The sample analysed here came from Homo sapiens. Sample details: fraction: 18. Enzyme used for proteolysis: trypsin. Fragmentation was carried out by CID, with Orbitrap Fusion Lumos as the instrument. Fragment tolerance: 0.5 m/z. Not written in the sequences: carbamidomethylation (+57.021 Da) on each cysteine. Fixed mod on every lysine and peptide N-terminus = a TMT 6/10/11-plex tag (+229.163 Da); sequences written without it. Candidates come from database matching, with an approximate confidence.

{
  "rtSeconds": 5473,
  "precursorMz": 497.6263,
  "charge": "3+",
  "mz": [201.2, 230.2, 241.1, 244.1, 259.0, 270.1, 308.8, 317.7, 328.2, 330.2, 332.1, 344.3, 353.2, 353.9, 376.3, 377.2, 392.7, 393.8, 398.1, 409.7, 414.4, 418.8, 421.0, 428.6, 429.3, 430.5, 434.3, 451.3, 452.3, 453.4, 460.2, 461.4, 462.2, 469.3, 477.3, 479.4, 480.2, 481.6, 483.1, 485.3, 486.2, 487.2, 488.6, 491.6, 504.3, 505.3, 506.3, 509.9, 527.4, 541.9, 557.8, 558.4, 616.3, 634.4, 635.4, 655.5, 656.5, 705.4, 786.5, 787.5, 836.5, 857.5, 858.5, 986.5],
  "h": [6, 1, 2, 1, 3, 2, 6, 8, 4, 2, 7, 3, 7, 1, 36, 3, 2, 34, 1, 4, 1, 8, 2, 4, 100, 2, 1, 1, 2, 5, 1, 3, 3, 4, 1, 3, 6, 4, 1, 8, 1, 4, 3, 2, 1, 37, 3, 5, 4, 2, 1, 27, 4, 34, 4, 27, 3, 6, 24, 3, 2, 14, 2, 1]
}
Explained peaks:
mz,ion
376.3,y1
505.3,y2
634.4,y3
317.7,y3++
705.4,y4
353.2,y4++
836.5,y5
418.8,y5++
527.4,b3
655.5,b4
328.2,b4++
786.5,b5
393.8,b5++
857.5,b6
429.3,b6++
986.5,b7
558.4,b8++
616.3,y3-H2O
377.2,y1 iso1
506.3,y2 iso1
635.4,y3 iso1
656.5,b4 iso1
787.5,b5 iso1
858.5,b6 iso1
Proposed sequence: ALLQMAEEK - 0.99
Modified residues: only the fixed ones
Molecular formula: C60[13C]8H117N13[15N]2O19S
Monoisotopic mass: 1489.8580 Da
Share of listed intensity explained: 78%
Taxon: Homo sapiens
Order not fixed by the main ion series: A1-L3